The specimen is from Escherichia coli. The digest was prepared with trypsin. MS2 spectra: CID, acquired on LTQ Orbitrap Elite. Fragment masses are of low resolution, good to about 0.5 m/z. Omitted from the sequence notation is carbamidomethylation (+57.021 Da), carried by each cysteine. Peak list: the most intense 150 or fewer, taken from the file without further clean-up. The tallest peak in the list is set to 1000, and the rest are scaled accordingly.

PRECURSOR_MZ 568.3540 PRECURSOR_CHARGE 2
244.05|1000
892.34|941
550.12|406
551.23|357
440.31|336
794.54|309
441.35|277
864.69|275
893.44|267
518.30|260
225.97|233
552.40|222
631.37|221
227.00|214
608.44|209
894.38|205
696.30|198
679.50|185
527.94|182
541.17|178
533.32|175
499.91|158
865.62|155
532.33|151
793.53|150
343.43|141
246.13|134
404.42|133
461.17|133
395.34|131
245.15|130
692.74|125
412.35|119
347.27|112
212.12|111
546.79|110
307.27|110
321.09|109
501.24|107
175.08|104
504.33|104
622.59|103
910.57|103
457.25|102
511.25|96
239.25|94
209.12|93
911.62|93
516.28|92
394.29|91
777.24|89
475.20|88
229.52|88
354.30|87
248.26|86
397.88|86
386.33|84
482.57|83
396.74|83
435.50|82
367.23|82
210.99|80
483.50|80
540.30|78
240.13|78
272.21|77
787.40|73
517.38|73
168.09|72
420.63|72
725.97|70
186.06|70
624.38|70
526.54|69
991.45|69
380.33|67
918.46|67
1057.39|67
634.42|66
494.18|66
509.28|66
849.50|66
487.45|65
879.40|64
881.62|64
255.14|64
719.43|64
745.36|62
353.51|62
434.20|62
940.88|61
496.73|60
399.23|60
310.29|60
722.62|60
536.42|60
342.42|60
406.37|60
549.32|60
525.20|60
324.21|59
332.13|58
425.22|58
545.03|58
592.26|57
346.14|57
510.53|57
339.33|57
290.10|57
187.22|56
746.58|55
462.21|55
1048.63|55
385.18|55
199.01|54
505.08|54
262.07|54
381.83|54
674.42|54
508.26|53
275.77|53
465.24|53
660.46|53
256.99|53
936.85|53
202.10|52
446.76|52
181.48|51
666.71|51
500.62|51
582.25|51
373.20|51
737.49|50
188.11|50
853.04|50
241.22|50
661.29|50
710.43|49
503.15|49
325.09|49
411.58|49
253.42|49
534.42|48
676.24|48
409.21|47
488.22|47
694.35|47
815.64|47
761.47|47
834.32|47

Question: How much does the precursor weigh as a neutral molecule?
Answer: Take the m/z, subtract 1.00728, multiply what remains by 2, and you get 1134.693 Da.

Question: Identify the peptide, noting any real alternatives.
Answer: RAIVPAANVPK
Estimated probability: 99%

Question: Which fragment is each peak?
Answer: 210.99 = b2-NH3, 244.05 = y2, 324.21 = b3-NH3, 412.35 = a4, 440.31 = b4, 457.25 = y4, 511.25 = y5-NH3, 608.44 = b6, 679.50 = b7, 696.30 = y7, 793.53 = b8, 892.34 = b9, 893.44 = b9 13C

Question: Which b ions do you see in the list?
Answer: b4, b6, b7, b8 and b9.

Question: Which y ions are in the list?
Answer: y2, y4 and y7.

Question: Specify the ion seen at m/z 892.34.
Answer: m/z 892.34 is identified as b9, representing the first 9 residues (RAIVPAANV), charge 1+.